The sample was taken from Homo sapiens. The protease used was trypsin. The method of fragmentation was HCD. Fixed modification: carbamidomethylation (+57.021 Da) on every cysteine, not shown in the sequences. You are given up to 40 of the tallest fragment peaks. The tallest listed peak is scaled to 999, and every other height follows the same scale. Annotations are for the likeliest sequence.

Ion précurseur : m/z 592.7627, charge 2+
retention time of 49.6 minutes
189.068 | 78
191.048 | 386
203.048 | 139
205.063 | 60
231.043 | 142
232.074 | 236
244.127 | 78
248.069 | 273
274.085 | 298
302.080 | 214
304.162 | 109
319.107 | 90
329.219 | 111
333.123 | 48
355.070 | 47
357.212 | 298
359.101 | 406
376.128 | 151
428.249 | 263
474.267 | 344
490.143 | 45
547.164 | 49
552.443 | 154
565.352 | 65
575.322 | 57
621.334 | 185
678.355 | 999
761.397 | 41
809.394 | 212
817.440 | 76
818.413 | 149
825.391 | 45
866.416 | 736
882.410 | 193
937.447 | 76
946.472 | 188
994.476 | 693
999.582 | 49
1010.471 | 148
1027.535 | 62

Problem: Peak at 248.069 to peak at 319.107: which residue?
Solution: Delta = 71.038; match: alanine (A) (residue mass 71.037).

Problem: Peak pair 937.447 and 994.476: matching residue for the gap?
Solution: The difference is 57.029, which corresponds to glycine (G), residue mass 57.021.

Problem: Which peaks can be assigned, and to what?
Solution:
y2+ 304.162
y4+ 474.267
y5+ 621.334
y6+ 678.355
y7+ 809.394
y8+ 866.416
y9+ 937.447
y10+ 994.476
b1+ 191.048
b2+ 248.069
b3+ 319.107
b4+ 376.128
int GM 189.068

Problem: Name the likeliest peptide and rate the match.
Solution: [Carbamyl]-M[Oxidation]GAGMGFGLER [almost certain, 99%]

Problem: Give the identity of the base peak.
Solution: m/z 678.355 represents y6+, namely the last 6 residues (GFGLER), charge 1+.

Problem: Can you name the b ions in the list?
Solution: b1, b2, b3 and b4.

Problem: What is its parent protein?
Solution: Heterogeneous nuclear ribonucleoprotein M (HNRNPM, P52272), residues 486 to 496.